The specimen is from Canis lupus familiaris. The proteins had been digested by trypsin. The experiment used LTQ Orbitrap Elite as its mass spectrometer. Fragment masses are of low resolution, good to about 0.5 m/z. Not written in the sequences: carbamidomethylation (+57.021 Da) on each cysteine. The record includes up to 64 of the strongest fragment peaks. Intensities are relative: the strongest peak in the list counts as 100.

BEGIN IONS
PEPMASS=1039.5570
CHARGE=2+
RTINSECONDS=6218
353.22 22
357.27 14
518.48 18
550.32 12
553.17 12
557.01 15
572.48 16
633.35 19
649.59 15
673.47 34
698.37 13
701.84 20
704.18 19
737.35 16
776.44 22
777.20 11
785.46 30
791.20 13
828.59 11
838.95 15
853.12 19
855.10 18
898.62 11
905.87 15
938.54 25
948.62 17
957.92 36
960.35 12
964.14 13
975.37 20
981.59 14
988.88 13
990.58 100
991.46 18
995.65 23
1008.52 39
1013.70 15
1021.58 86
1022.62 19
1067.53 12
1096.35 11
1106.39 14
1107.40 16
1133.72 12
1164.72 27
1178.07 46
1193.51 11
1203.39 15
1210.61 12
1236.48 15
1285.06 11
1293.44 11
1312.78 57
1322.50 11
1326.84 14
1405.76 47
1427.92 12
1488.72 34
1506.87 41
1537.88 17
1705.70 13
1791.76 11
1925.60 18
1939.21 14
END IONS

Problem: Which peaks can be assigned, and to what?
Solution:
ion	m/z
y5	572.48
y6 +T	673.47
y9 +KVL	1013.70
y12 +ELG	1312.78
y13 +D	1427.92
y15++ +EV	828.59
y18++ +TGT	957.92
b9	1008.52
b11 +GK	1193.51
b13 +VL	1405.76
b14 +T	1506.87
b16++ +PT	853.12
y3-NH3	357.27
y9-H2O	995.65
b6-H2O	633.35
b9-H2O	990.58
b14-H2O	1488.72
b9-H2O isotope	991.46

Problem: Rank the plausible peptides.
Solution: YTGTEVDELGKVLTPTQVK [confident]

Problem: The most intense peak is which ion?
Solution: m/z 990.58 represents b9-H2O, namely the first 9 residues (YTGTEVDEL), charge 1+ after loss of water.

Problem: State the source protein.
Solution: Phosphatidylethanolamine-binding protein 1 (PEBP1, Q3YIX4), residues 29 to 47; it is shared, with other genes numbering 1.

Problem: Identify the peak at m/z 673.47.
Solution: The ion at m/z 673.47 is y6, corresponding to the last 6 residues (TPTQVK), charge 1+.